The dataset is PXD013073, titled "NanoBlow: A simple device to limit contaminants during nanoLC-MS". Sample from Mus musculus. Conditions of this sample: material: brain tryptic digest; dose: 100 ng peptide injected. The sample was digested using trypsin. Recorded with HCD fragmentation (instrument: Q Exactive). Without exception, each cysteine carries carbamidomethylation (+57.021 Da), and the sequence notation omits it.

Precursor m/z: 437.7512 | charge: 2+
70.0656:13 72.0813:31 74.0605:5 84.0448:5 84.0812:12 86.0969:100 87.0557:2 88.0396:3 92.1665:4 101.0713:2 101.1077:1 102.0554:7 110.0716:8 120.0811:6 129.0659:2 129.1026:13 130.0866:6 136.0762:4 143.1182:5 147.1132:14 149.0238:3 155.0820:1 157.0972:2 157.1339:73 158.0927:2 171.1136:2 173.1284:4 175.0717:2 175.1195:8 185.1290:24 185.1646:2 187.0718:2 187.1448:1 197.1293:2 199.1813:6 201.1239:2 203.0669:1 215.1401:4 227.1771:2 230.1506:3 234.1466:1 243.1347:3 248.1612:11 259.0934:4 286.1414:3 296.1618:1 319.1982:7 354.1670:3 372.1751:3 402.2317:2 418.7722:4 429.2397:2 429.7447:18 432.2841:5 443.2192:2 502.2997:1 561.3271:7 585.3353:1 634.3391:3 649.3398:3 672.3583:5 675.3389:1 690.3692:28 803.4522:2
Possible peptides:
- ALEELATK, 0.99
Modified residues: none | Elemental formula: C38H67N9O14 | Theoretical neutral mass: 873.4807 Da | Matched intensity: 69% | Taxon: Mus musculus | Observed mass: 873.488 Da | Order not shown by the fragments: none
Fragment matches:
74.0605,imm(T)
84.0448,imm(E-H2O)
84.0812,imm(K-NH3)
86.0969,imm(L/I)
101.1077,imm(K)
102.0554,imm(E)
129.1026,y1-H2O
130.0866,y1-NH3
147.1132,y1
157.1339,a2
185.1290,b2
215.1401,internal LE-CO
230.1506,y2-H2O
243.1347,internal LE
248.1612,y2
259.0934,internal EE
296.1618,b3-H2O
319.1982,y3
354.1670,internal LEE-H2O
372.1751,internal LEE
402.2317,y7 2+
429.2397,parent-NH3 2+
432.2841,y4
443.2192,b4
561.3271,y5
672.3583,y6-H2O
690.3692,y6
803.4522,y7